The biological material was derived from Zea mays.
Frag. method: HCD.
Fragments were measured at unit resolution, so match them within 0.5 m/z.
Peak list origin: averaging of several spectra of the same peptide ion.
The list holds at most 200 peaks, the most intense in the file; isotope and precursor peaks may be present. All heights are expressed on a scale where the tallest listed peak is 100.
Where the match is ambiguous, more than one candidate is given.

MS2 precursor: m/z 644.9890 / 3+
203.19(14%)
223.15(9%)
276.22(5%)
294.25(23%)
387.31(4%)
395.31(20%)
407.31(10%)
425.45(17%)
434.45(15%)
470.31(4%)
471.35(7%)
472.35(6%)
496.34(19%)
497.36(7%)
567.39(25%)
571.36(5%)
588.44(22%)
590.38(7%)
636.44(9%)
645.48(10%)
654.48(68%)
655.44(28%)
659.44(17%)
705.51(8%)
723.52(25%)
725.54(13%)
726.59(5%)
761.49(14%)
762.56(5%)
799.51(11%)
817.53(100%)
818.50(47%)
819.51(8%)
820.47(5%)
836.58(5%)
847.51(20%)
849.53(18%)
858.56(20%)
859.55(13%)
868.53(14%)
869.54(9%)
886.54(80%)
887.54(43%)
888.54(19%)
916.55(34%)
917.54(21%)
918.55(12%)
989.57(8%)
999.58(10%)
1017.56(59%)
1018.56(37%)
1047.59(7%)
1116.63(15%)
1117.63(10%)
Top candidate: GVLHTTGGYMVYSATTFK
ID confidence: confident
Modified residues: none | Formula: C88H133N21O26S | Share of listed intensity explained: 71% | Bonds covered: 10 of 17
Fragment ions:
* 294.25 = y(2)
* 395.31 = y(3)
* 496.34 = y(4)
* 567.39 = y(5)
* 654.48 = y(6)
* 817.53 = y(7)
* 916.55 = y(8)
* 1047.59 = y(9)
* 407.31 = b(4)
* 723.52 = b(8)
* 886.54 = b(9)
* 1017.56 = b(10)
* 1116.63 = b(11)
* 276.22 = y(2)-18
* 636.44 = y(6)-18
* 799.51 = y(7)-18
* 705.51 = b(8)-18
* 868.53 = b(9)-18
* 999.58 = b(10)-18
* 497.36 = y(4) 13C
* 655.44 = y(6) 13C
* 818.50 = y(7) 13C
* 869.54 = b(9)-18 13C
* 887.54 = b(9) 13C
* 917.54 = y(8) 13C
* 1018.56 = b(10) 13C
* 1117.63 = b(11) 13C